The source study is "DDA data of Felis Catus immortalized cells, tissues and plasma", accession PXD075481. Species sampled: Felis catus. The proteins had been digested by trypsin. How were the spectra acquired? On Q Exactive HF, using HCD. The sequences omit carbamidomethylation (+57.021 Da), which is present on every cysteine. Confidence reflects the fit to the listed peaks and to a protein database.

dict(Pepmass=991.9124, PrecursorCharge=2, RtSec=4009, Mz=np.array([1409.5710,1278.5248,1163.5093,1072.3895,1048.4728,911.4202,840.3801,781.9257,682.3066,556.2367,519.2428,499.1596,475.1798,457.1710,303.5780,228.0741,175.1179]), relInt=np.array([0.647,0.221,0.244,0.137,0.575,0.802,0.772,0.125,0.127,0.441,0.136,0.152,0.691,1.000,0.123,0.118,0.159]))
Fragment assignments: {"175.1179": "y1", "519.2428": "y5", "682.3066": "y6", "840.3801": "y8", "911.4202": "y9", "1048.4728": "y10", "1163.5093": "y11", "1278.5248": "y12", "1409.5710": "y13", "475.1798": "b4", "1072.3895": "b9", "457.1710": "b4-18", "556.2367": "b5-18", "499.1596": "internal MDDH"}
Likeliest peptide: (pyro)-QDFTVMDDHAGTYGTGER
Conf.: near certain
Calculated mass: 1981.8112 Da
Mass error: -0.5 ppm
Intensity explained: 94%
From protein: Microtubule-associated protein (MAPT, A0ABI7XG37)
Protein's organism: Felis catus
Precursor neutral mass: 1981.810 Da
Order not fixed by the main ion series: Q1-T4, G11-T12, G14-E17